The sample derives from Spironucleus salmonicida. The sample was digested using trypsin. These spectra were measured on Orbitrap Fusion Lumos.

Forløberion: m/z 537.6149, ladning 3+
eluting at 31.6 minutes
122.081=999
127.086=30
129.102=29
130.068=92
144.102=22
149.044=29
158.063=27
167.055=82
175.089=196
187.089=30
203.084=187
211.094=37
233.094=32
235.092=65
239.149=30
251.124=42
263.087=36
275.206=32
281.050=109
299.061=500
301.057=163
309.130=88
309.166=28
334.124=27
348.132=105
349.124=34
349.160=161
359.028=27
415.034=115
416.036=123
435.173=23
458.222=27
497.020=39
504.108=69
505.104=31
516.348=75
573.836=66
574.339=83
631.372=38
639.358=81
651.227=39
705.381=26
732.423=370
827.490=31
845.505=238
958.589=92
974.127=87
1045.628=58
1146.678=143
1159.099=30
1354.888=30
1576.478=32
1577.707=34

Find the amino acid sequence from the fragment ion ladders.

The precursor ion at m/z 537.6149 carries charge 3+, so its neutral mass is 1609.823 Da.

From a start of water plus a proton (19.018), the y ions read from the C-terminal end:
y2 275.206: +256.188 = maybe K + K
y4 516.348: +241.142 = a gap that may be L/I + Q (this step gives no order)
y5 631.372: +115.024 = D
y6 732.423: +101.051 = T
y7 845.505: +113.082 = L/I
y8 958.589: +113.084 = L/I
y9 1045.628: +87.039 = S
y10 1146.678: +101.050 = T
Final y -> MH+: 464.15 = a stretch that the mass alone does not identify

With a proton (1.007) as the starting point, the b ladder from the N-terminus reads:
b2 203.084: +202.077 = a gap that may be A + M, or C + V, or D + S, or T + T (this step gives no order)
b3 334.124: +131.040 = M

b 334.124 plus y 1146.678 differs from the neutral mass plus two protons by 131.04 = M

Result: [202.077]MMTSLLTD[241.142][256.188], incomplete where a mass is shown. I and L are not distinguished.

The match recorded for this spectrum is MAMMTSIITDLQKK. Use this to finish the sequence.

MA accounts for the 202.077 gap (calc. 202.078).
LQ accounts for the 241.142 gap (calc. 241.143).
KK accounts for the 256.188 gap (calc. 256.190).
Whole peptide: calculated 1609.824 Da, measured 1609.823.

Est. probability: 99%
Matched peaks: {"y2": 275.206, "y4": 516.348, "y5": 631.372, "y6": 732.423, "y7": 845.505, "y8": 958.589, "y9": 1045.628, "y10": 1146.678, "y10 2+": 573.836, "y11 2+": 639.358, "b2": 203.084, "b3": 334.124, "y1-H2O": 129.102, "y7-H2O": 827.490, "a2": 175.089, "internal AMMT": 435.173, "internal TDLQ": 458.222, "y10 2+ iso1": 574.339}